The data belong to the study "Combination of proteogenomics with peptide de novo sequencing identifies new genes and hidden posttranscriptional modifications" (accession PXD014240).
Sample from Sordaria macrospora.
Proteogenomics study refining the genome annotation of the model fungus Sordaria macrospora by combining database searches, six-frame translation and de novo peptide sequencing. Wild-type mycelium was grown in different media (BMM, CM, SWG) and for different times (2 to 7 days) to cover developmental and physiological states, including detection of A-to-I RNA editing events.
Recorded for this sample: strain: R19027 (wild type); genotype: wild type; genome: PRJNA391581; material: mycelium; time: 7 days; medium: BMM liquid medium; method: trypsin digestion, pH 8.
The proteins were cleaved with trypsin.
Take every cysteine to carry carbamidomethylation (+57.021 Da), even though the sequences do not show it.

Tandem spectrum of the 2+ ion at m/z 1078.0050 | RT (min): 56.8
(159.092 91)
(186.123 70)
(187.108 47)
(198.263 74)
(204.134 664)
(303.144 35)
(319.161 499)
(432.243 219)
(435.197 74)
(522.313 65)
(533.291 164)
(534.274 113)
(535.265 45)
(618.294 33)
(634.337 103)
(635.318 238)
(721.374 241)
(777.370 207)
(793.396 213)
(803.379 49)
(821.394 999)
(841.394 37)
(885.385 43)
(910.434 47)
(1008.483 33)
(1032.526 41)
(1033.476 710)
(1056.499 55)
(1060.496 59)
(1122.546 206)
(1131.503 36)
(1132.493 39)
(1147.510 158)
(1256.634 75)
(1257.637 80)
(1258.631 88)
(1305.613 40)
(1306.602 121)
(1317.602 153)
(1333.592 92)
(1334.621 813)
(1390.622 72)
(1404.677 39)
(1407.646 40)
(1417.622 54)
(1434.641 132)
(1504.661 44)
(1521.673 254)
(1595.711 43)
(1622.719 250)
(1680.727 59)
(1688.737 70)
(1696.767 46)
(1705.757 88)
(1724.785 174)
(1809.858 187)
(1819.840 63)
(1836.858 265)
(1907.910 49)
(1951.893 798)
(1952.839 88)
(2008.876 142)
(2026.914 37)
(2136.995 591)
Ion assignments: 159.092 [imm W], 186.123 [y2-H2O], 187.108 [y2-NH3], 204.134 [y2], 303.144 [b2-NH3], 319.161 [y3], 432.243 [y4], 435.197 [b3], 533.291 [y5], 534.274 [b4], 618.294 [b5-NH3], 634.337 [y6], 635.318 [b5], 721.374 [y7], 793.396 [a6], 803.379 [b6-H2O], 821.394 [b6], 910.434 [b15-NH3^2+], 1008.483 [y9], 1033.476 [b8], 1122.546 [y10], 1147.510 [b9], 1317.602 [y12-NH3], 1333.592 [b10], 1334.621 [y12], 1417.622 [b11-NH3], 1434.641 [b11], 1504.661 [b12-NH3], 1521.673 [b12], 1622.719 [b13], 1705.757 [b14-H2O], 1819.840 [b15-NH3], 1836.858 [b15], 1951.893 [b16], 2008.876 [b17]
Best candidate: YRDVTWPDNWTSTTIDGK
Certainty: 0.99
Formula: C96H139N25O32
Calculated mass: 2154.0018 Da
Share of listed intensity explained: 76%
Cleavages seen: 14 of 17
Protein match: Methionine aminopeptidase (SMACR_05865, A0A8S8ZI59)
Residues: 322-339
Protein's organism: Sordaria macrospora
Observed mass: 2153.995 Da
Residues the ladder does not order: Y1-D3, P7-D8